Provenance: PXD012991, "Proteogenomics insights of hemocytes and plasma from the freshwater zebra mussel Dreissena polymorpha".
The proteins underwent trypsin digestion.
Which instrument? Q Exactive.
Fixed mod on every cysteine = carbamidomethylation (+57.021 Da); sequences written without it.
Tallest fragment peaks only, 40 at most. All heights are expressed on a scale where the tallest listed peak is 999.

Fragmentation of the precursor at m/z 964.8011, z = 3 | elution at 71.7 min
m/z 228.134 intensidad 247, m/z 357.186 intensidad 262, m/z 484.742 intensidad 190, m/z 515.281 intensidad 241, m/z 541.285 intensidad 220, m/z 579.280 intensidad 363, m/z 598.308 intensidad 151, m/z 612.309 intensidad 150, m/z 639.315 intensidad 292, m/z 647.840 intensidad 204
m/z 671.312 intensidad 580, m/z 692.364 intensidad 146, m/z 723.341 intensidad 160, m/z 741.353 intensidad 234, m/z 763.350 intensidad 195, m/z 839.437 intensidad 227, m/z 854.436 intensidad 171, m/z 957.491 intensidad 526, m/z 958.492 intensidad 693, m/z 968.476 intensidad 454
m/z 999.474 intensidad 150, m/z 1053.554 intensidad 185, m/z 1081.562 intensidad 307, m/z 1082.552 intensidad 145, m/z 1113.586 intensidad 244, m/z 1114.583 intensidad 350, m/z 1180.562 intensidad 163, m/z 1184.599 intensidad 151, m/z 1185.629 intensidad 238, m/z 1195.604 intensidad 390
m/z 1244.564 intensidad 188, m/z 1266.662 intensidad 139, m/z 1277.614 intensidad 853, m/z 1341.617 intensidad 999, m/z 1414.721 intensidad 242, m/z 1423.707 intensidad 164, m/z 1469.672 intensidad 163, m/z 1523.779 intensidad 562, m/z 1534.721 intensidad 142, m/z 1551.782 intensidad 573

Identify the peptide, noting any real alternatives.
EARPGTELNLNVEGAPGSTCFIGM[Oxidation]LDK
ID confidence: secure, 99%

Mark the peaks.
- 228.13: internal LN
- 357.19: b_3
- 484.74: b_9++
- 515.28: y_5-CH4SO
- 541.29: b_10++
- 579.28: y_5
- 598.31: b_11++
- 612.31: b_6
- 639.32: y_12-CH4SO++
- 647.84: b_12++
- 671.31: y_12++
- 692.36: y_6
- 723.34: b_7-H2O
- 741.35: b_7
- 839.44: y_7
- 854.44: b_8
- 968.48: b_9
- 1081.56: b_10
- 1180.56: y_11-CH4SO
- 1195.60: b_11
- 1244.56: y_11
- 1277.61: y_12-CH4SO
- 1341.62: y_12
- 1423.71: b_13
- 1469.67: y_14
- 1523.78: a_15
- 1534.72: y_15-CH4SO
- 1551.78: b_15

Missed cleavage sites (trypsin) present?
Zero missed sites.